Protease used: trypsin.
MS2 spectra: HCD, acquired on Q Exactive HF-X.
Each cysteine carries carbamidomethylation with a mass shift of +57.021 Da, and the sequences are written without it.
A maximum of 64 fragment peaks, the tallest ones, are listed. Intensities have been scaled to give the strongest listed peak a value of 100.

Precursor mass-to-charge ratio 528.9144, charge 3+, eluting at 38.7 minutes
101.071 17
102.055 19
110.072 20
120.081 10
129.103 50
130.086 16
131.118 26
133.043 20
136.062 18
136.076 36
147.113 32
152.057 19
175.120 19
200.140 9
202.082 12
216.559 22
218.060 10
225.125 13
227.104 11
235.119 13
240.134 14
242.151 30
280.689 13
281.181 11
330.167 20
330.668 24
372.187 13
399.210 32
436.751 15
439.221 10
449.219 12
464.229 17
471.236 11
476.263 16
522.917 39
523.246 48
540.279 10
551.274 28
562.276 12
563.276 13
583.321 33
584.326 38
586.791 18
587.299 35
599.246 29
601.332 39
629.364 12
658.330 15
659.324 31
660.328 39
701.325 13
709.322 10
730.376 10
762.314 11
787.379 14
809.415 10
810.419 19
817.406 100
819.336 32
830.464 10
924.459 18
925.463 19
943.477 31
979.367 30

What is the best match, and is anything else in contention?
  QKHVLCGYCYEK | 0.99

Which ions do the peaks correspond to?
147.113 -> y1, 439.221 -> y3, 599.246 -> y4, 762.314 -> y5, 819.336 -> y6, 979.367 -> y7, 129.103 -> y1-H2O, 130.086 -> y1-NH3, 240.134 -> b2-NH3, 476.263 -> b4-NH3, 101.071 -> a1, 522.917 -> prec-H2O+++, 523.246 -> prec-NH3+++, 102.055 -> immonium E, 110.072 -> immonium H, 133.043 -> immonium C(cam), 136.076 -> immonium Y
Likely interfering peptide: TDRPLPENPYHSR/3 at m/z 527.93, with 175.120 -> y1, 399.210 -> y3, 562.276 -> y4, 583.321 -> b5, 659.324 -> y5, 809.415 -> b7